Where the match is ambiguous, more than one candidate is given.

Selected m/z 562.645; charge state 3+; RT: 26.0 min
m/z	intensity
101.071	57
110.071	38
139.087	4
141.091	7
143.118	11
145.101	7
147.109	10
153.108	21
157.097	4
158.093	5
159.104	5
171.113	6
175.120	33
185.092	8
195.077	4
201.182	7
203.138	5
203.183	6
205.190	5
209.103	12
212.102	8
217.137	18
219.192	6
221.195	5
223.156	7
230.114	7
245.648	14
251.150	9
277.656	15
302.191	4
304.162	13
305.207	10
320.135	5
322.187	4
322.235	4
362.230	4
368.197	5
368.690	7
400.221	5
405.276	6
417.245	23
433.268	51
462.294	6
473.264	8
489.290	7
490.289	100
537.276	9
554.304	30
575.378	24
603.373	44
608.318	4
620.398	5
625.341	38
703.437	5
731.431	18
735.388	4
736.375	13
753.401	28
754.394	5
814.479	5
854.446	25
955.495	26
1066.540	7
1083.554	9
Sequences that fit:
* [iTRAQ8plex]-QGLQTTQAHLER (confidence 99%)
Modifications: an iTRAQ 8-plex tag on the N-terminus | Chemical formula: C64[13C]7H120N23[15N]O23 | Theoretical neutral mass: 1684.9163 Da | Matched intensity: 80% | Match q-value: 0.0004
Annotated peaks:
ion	m/z
immonium Q	101.071
immonium H	110.071
internal GL-28	143.118
y1-17	158.093
internal GL	171.113
y1	175.120
internal AH	209.103
internal QT-18	212.102
internal HL-28	223.156
internal QT	230.114
internal HL	251.150
y4^2	277.656
y2	304.162
internal AHL	322.187
y6-18^2	368.197
y6-17^2	368.690
y3-17	400.221
a1	405.276
y3	417.245
b1	433.268
a2	462.294
b2-17	473.264
b2	490.289
y4-17	537.276
y4	554.304
a3	575.378
b3	603.373
y5-17	608.318
y5	625.341
a4	703.437
b4	731.431
y6-18	735.388
y6-17	736.375
y6	753.401
b5-18	814.479
y7	854.446
y8	955.495
y9-17	1066.540
y9	1083.554

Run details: Sample species: Capra hircus. The sample: strain: Anhui white goat; material: ovary; itraq mix: prepubertal and pubertal ovaries. The sample was digested using trypsin. What were the spectra measured on? Q Exactive HF.